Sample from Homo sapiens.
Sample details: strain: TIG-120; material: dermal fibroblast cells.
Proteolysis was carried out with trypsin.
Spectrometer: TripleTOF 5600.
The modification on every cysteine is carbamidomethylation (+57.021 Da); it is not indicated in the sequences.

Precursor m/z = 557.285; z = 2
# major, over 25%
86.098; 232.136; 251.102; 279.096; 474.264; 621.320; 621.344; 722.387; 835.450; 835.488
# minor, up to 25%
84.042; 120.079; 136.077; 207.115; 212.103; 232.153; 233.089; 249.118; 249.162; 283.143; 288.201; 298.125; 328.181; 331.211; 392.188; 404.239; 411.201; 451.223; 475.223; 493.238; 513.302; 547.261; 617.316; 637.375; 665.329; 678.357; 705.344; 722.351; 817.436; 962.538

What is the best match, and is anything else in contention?
DYITFIEGR (prob. 0.99)

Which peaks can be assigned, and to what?
86.098 imm(L/I), 120.079 imm(F), 136.077 imm(Y), 232.136 y2, 251.102 a2, 279.096 b2, 392.188 b3, 474.264 y4, 475.223 b4-H2O, 493.238 b4, 621.344 y5, 705.344 y6-NH3, 722.387 y6, 835.488 y7

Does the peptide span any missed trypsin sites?
No.